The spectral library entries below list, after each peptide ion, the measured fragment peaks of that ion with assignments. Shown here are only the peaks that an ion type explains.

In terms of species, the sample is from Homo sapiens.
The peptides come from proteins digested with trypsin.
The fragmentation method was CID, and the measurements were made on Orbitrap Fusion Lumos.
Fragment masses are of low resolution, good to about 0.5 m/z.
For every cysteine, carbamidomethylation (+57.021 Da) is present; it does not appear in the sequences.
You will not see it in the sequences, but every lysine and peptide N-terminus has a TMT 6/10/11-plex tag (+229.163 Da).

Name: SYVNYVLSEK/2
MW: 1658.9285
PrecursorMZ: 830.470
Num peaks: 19
376.3 203 y(1)
480.1 105 b(2)
505.3 117 y(2)
561.3 524 b(3)-H2O
579.2 114 b(3)
592.4 229 y(3)
693.3 235 b(4)
705.5 338 y(4)
804.5 185 y(5)
821.6 999 p-H2O++
856.4 306 b(5)
955.6 285 b(6)
967.7 130 y(6)
1068.6 341 b(7)
1081.5 287 y(7)
1155.6 182 b(8)
1266.6 95 b(9)-H2O
1284.7 194 b(9)
1343.7 312 y(9)
Confidence in the match: 0.99

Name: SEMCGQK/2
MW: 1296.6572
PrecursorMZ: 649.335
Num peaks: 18
317.1 123 b(1)
376.3 274 y(1)
418.2 98 a(2)
446.3 531 b(2)
504.3 127 y(2)
549.2 60 a(3)
561.3 376 y(3)
577.3 257 b(3)
640.5 999 p-H2O++
709.3 88 a(4)
721.4 527 y(4)
737.3 195 b(4)
794.3 138 b(5)
852.4 650 y(5)
894.4 97 a(6)
922.4 380 b(6)
963.5 67 y(6)-H2O
981.4 268 y(6)
Confidence in the match: 0.99

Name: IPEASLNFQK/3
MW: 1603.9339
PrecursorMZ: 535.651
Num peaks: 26
326.3 180 y(3)++
343.2 83 b(1)
376.2 534 y(1)
377.3 49 y(1) iso1
383.3 189 y(4)++
411.7 244 b(6)-H2O++
420.8 211 b(6)++
439.8 99 y(5)++
477.8 205 b(7)++
486.3 60 y(2)-H2O
504.3 574 y(2)
505.3 50 y(2) iso1
529.9 417 p-H2O+++
551.4 999 b(8)++ or b(3)-H2O
569.4 61 b(3)
615.3 77 b(9)++
640.4 96 b(4)
651.4 134 y(3)
652.3 32 y(3) iso1
709.3 106 b(5)-H2O
727.4 257 b(5)
728.3 67 b(5) iso1
765.4 116 y(4)
840.5 267 b(6)
954.6 163 b(7)
955.5 38 b(7) iso1
Confidence in the match: 0.99

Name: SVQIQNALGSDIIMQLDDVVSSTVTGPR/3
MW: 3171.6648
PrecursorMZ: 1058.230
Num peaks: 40
329.1 144 y(3)
430.2 199 y(4)
485.9 79 b(7)++
529.4 123 y(5)
630.4 268 y(6)
631.3 108 y(6) iso1
717.4 435 y(7)
718.4 133 y(7) iso1
728.6 161 y(14)-H2O++ or b(12)++
804.4 999 y(8)
805.4 342 y(8) iso1
899.5 98 b(6)
903.5 356 y(9)
904.5 167 y(9) iso1
914.8 68 b(15)++
970.9 336 b(16)++
1036.7 84 y(20)-H2O++
1083.7 405 b(8)
1084.7 172 b(8) iso1
1086.5 107 b(18)++
1126.7 89 b(19)-H2O++
1135.8 806 b(19)++
1140.7 73 b(9)
1176.4 170 b(20)-H2O++
1185.1 450 b(20)++
1227.6 101 b(10)
1228.9 292 b(21)++
1232.6 164 y(12)
1233.6 78 y(12) iso1
1263.3 82 b(22)-H2O++
1313.9 149 b(23)-H2O++
1345.7 67 y(13)
1414.0 128 b(25)-H2O++
1423.2 868 b(25)++
1442.5 106 b(26)-H2O++
1455.7 105 b(12) or y(14)-H2O
1568.9 255 b(13)
1569.9 204 b(13) iso1
1701.0 78 y(16)-NH3
1827.9 77 b(15)
Confidence in the match: 0.99

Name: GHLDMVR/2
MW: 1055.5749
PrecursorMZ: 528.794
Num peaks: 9
175.2 218 y(1)
405.2 718 y(3)
406.1 38 y(3) iso1
424.3 66 b(2)
520.0 549 p-H2O++
652.4 999 b(4)
653.5 48 b(4) iso1
783.4 142 b(5)
882.5 329 b(6)
Confidence in the match: 0.99